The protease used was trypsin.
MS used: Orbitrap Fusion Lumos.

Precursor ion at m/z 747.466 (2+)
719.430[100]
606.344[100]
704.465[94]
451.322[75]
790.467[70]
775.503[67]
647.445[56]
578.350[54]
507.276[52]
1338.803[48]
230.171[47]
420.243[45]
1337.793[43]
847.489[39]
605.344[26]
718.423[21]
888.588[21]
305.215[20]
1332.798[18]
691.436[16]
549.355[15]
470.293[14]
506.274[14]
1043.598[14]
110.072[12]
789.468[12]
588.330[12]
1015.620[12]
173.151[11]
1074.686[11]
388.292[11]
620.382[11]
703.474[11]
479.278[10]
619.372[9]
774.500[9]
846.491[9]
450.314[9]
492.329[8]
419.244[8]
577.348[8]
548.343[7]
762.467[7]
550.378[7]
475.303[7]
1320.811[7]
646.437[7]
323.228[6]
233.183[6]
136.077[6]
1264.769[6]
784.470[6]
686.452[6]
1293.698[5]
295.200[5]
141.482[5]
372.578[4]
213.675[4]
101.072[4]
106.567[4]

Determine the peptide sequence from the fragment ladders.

The precursor at m/z 747.466, charge 2+, has a neutral mass of 1492.917 Da.

y ladder as read from the C-terminus, with water plus a proton (19.018) as the base:
y1 451.322: +432.304 = K(+304.21)
y3 647.445: +196.123 = a gap, perhaps P + V
y4 704.465: +57.020 = G
y5 775.503: +71.038 = A
y6 888.588: +113.085 = L/I
y? 1074.686: +186.098 = a gap, perhaps W, or S + V
From: last y ion; to: whole peptide (MH+); difference: 419.24 = D with the terminal +304.21

The b series goes from the N-terminus, and its starting value is a proton (1.007):
b1 420.243: +419.236 = D with the terminal +304.21
b2 507.276: +87.033 = S
b3 606.344: +99.068 = V
b4 719.430: +113.086 = L/I
b5 790.467: +71.037 = A
b6 847.489: +57.022 = G
From the end of the b ladder to the whole peptide (MH+, less water): 628.43 = a gap of unknown composition

Combined: (+304.21)-DSVLAG(196.123 Da)K(+304.21). These steps give only the mass of each gap. Read L as L or I.

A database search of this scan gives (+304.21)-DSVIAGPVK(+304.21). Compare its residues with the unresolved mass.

- PV: calculated 196.121, observed 196.123
Its calculated mass is 1492.911 Da, and the precursor gives 1492.917.

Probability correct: 0.99
Interpreted peaks:
- y1, 451.322
- y3, 647.445
- y4, 704.465
- y5, 775.503
- y6, 888.588
- y8, 1074.686
- b1, 420.243
- b2, 507.276
- b3, 606.344
- b4, 719.430
- b5, 790.467
- b6, 847.489
- y4-H2O, 686.452
- b3-H2O, 588.330
- a2, 479.278
- a3, 578.350
- a4, 691.436
- a5, 762.467
- whole tag, 305.215